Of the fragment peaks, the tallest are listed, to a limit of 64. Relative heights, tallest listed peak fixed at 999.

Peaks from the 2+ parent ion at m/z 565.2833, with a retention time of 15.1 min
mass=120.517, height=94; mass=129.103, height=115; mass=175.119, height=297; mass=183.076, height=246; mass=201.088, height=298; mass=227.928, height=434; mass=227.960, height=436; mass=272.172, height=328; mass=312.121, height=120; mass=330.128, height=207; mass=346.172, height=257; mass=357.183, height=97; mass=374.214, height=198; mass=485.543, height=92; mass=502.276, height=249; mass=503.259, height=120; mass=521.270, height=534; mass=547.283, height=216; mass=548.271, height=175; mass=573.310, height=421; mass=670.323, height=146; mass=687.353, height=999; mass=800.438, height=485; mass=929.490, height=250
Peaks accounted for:
- 175.119: y(1)
- 374.214: y(3)
- 502.276: y(4)
- 573.310: y(5)
- 687.353: y(6)
- 800.438: y(7)
- 929.490: y(8)
- 201.088: b(2)
- 330.128: b(3)
- 357.183: y(3)-NH3
- 670.323: y(6)-NH3
- 183.076: b(2)-H2O
- 312.121: b(3)-H2O
Peptide matches:
1. EAELNAQAQR, probability 99%
Molecular formula: C45H76N16O18
Precursor mass error: -0.3 ppm
Matched intensity: 59%
Backbone bonds with an ion: 7 of 9
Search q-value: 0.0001
Neutral mass: 1128.552 Da

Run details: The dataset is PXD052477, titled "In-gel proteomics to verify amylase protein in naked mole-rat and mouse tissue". The study covers Mus musculus and Heterocephalus glaber. The study asks how naked mole-rat hearts handle glycogen under anoxia and whether amylase protein is present in naked mole-rat and mouse organs. Heart, liver and brain homogenates from both species were separated by SDS-PAGE, and bands in the expected amylase size ranges were excised and analysed by proteomics to verify amylase. Protease: trypsin. The mass spectrometer used was Orbitrap Exploris 480, with HCD as the fragmentation method.